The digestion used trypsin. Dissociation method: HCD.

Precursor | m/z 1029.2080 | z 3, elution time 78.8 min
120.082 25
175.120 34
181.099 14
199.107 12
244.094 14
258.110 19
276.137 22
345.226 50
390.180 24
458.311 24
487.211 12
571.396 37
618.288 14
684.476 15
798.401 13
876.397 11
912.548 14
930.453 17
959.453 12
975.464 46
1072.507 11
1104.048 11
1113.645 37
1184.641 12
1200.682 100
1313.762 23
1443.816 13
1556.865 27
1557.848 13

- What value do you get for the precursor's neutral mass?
  The calculation (m/z − 1.00728) × 3 returns 3084.602 Da.

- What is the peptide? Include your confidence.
  FQNIDSGNVPTISGVNEISSNNNILLGLR, probability 99%

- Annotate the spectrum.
  120.082 → imm. F
175.120 → y1
181.099 → int PT-H2O
199.107 → int PT
244.094 → int NE
276.137 → b2
345.226 → y3
390.180 → b3
458.311 → y4
571.396 → y5
618.288 → b5
684.476 → y6
876.397 → b8
912.548 → y8
975.464 → b9
1072.507 → b10
1113.645 → y10
1200.682 → y11
1313.762 → y12
1556.865 → y14

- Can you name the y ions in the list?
  y1, y3, y4, y5, y6, y8, y10, y11, y12 and y14.

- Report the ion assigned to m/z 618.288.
  The signal at m/z 618.288 corresponds to b5, namely the first 5 residues (FQNID), charge 1+.

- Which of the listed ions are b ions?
  b2, b3, b5, b8, b9 and b10.

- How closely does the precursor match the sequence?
  A theoretical m/z of 1029.2019 puts the error at +5.9 ppm.